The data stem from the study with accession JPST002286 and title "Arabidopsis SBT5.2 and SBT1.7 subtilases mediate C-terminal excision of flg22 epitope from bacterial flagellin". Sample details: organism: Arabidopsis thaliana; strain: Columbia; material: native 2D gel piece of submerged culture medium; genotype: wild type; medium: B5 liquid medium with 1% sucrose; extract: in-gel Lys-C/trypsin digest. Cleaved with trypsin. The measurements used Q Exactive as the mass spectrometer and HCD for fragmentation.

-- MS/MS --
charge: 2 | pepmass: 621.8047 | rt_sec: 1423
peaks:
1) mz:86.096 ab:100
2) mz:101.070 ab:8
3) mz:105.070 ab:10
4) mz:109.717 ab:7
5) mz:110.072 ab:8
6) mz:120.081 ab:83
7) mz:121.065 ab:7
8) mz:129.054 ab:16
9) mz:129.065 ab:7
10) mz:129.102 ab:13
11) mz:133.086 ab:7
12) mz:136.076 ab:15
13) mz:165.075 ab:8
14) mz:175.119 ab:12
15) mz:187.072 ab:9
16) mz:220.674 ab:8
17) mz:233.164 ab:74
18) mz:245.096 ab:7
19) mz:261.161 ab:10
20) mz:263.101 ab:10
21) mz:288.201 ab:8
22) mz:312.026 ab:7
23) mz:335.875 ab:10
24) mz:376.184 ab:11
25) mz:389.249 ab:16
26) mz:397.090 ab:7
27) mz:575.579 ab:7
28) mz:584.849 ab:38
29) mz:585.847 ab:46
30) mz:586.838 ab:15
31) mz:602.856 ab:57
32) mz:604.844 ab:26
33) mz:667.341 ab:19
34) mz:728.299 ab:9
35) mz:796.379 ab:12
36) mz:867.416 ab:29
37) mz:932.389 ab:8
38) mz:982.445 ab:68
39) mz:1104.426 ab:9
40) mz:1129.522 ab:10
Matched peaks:
- 86.096: L/I immonium
- 120.081: F immonium
- 233.164: a2
- 982.445: y8
- 867.416: y7
- 667.341: y5
- 389.249: y3
- 136.076: Y immonium
- 175.119: y1
- 796.379: y6
- 376.184: b3
- 1129.522: y9
- 263.101: int FD
- 261.161: b2
- 187.072: int DA
- 288.201: y2
First choice: LFDAEYDTLR
Reliability: 0.99
Modifications: none; Theoretical neutral mass: 1241.5928 Da; Backbone bonds with an ion: 8 of 9; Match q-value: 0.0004; Source protein: Glucan endo-1,3-beta-glucosidase 6 (At5g58090, Q93Z08); Neutral mass: 1241.595 Da; Order not fixed by the main ion series: Y6-D7